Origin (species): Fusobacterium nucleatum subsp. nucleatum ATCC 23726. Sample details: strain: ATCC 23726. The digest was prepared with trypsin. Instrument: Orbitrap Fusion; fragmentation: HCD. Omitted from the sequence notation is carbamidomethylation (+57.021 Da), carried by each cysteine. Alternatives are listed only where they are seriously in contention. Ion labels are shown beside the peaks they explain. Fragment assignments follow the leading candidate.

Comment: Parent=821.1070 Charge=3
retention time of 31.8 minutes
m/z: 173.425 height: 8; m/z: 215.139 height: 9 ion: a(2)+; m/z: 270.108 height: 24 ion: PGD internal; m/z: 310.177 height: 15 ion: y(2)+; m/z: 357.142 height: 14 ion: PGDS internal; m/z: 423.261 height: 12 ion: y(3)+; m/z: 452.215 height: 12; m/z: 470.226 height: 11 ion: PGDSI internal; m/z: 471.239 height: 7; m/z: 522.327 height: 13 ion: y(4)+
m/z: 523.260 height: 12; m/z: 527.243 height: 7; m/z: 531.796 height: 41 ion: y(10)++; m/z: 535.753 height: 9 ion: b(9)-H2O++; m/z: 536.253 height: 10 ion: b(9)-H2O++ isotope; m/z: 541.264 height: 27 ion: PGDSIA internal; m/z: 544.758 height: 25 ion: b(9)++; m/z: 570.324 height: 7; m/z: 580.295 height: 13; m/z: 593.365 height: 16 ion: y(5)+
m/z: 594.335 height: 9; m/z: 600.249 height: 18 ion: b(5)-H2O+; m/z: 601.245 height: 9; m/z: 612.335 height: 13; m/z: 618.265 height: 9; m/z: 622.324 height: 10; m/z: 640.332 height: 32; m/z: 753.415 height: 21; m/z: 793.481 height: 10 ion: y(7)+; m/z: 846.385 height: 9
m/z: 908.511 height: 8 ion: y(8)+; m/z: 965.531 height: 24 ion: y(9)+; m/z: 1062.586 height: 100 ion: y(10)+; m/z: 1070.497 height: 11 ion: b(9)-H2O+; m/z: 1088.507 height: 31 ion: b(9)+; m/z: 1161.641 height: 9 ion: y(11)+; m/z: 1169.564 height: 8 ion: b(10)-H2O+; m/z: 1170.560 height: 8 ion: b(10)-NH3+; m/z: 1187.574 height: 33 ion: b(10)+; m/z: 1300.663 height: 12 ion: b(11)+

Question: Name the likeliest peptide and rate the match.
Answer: ELNNM(ox)INKDVLVPGDSIAVLYK, very strong

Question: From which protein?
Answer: DNA polymerase III, beta subunit (dnaN, D5RAM5), residues 178 to 199.

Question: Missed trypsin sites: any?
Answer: Yes, 1: after K8.